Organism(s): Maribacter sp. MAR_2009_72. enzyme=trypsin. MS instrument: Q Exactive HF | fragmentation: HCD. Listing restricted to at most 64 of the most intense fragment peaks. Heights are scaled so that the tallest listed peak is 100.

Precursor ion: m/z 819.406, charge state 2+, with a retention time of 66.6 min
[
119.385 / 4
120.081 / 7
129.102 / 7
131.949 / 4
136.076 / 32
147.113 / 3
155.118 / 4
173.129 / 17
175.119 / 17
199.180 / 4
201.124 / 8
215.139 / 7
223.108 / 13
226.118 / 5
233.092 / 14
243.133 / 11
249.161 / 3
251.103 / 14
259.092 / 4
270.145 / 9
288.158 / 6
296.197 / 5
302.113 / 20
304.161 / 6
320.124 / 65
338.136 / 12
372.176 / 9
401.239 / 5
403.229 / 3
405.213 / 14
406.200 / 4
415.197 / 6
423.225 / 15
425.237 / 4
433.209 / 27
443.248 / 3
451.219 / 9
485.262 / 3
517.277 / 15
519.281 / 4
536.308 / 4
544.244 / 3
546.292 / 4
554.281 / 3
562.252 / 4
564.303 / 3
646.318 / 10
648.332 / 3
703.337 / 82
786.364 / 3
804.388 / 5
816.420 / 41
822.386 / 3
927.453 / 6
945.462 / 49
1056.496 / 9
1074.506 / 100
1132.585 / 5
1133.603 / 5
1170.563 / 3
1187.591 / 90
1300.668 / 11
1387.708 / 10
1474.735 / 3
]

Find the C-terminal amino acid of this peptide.
R, arginine.

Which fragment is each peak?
[(175.12, "y1 +R"), (304.16, "y2 +E"), (403.23, "y3 +V"), (517.28, "y4 +N"), (646.32, "y5 +E"), (703.34, "y6 +G"), (816.42, "y7 +I"), (945.46, "y8 +E"), (1074.51, "y9 +E"), (1187.59, "y10 +I"), (1300.67, "y11 +I"), (1387.71, "y12 +S"), (1474.74, "y13 +S"), (251.10, "b2 +YS"), (338.14, "b3 +S"), (451.22, "b4 +I"), (564.30, "b5 +I"), (822.39, "b7 +EE"), (927.45, "y8-H2O"), (1056.50, "y9-H2O"), (1170.56, "y10-NH3"), (233.09, "b2-H2O"), (320.12, "b3-H2O"), (433.21, "b4-H2O"), (546.29, "b5-H2O"), (223.11, "a2"), (423.23, "a4"), (536.31, "a5"), (173.13, "internal SI-CO"), (201.12, "internal SI"), (215.14, "internal IE-CO"), (243.13, "internal IE"), (259.09, "internal EE"), (270.15, "internal SSI-H2O"), (288.16, "internal SSI"), (372.18, "internal IEE"), (401.24, "internal SSII"), (443.25, "internal SIIE"), (485.26, "internal IIEE"), (136.08, "imm Y")]

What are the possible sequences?
1. YSSIIEEIGENVER | very strong

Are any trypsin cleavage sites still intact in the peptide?
Zero missed sites.

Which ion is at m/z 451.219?
At m/z 451.219: b4, corresponding to the first 4 residues (YSSI), charge 1+.